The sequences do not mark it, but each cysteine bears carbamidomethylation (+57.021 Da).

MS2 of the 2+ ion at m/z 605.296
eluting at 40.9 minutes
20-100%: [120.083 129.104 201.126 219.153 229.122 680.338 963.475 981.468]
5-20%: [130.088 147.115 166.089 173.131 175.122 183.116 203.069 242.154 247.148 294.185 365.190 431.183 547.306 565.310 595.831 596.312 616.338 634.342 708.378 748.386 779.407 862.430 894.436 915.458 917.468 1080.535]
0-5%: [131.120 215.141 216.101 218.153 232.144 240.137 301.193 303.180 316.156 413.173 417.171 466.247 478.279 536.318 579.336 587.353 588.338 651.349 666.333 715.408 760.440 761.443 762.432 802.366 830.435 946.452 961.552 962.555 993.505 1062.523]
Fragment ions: y1 +K 147.12, y2 +A 218.15, y3 +M[Oxidation] 365.19, y4 +I 478.28, y5 +S 565.31, y6 +D 680.34, y7 +V 779.41, y8 +D 894.44, y9 +S 981.47, b2 +DL 229.12, b3 +S 316.16, b4 +D 431.18, y1-H2O 129.10, y1-NH3 130.09, y3-CH4SO 301.19, y6-CH4SO 616.34, y7-CH4SO 715.41, y8-CH4SO 830.44, y9-CH4SO 917.47, b4-H2O 413.17, a2 201.13, int(SDVD) 417.17
Potential peptides:
1) DLSDVDSIM[Oxidation]AK (confidence 99%)
PTMs: oxidation on M9
Elemental formula: C49H84N12O21S
Intensity explained: 50%
Cleavages seen: 9 of 10
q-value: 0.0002
Measured neutral mass: 1208.577 Da
Probable co-eluting peptide: FVTNNSPFAGR [z=2] - y1 175.12, y2 232.14, b2 247.15, y3 303.18, y5 547.31, y6 634.34, y7 748.39, y8 862.43, y9 963.48

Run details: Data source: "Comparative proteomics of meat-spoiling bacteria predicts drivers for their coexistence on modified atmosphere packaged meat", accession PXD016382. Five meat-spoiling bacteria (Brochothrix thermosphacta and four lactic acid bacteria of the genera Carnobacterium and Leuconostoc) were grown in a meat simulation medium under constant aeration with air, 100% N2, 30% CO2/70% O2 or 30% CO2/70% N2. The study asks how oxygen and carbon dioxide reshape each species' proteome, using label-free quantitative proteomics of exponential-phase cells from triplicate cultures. Experimental condition: material: bacterial cells; medium: meat simulation medium; time: exponential growth phase. The digesting enzyme was trypsin. Spectra were acquired by HCD fragmentation; the instrument was Q Exactive HF-X.